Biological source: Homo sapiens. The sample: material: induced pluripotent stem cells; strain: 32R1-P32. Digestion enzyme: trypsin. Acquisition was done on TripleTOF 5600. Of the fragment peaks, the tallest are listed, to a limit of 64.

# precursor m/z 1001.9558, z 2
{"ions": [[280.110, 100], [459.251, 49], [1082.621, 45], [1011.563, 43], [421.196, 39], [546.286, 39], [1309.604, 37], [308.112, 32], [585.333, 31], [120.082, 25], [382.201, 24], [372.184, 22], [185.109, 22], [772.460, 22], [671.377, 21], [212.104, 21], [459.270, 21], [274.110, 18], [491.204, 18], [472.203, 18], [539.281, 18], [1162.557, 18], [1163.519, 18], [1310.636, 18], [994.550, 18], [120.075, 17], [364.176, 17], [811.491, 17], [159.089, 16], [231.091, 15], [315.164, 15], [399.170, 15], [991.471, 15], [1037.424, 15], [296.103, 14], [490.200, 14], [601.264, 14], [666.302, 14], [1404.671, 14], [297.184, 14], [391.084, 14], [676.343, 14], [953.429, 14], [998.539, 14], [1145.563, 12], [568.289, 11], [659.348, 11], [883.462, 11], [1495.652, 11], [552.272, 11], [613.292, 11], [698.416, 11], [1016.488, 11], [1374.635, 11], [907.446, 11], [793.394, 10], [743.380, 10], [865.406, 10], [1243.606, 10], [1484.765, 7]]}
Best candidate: C(+57.02)FLSWFC(+57.02)DDILSPNTK
Chance of being right: 90%
Other possibilities: nothing close
PTMs: carbamidomethylation on C1 and carbamidomethylation on C7 | Theoretical neutral mass: 2001.8965 Da | Precursor error: +0.3 ppm | Explained intensity: 31% | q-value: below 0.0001 | Species: Homo sapiens | Observed mass: 2001.897 Da | Order taken from the database: C1-F2, S4-W5, C7-D9, P13-K16
Identified fragments:
imm(F)	120.082
imm(W)	159.089
a2	280.110
b2	308.112
b3	421.196
y4	459.251
y5	546.286
y7	772.460
y10	1162.557
y11	1309.604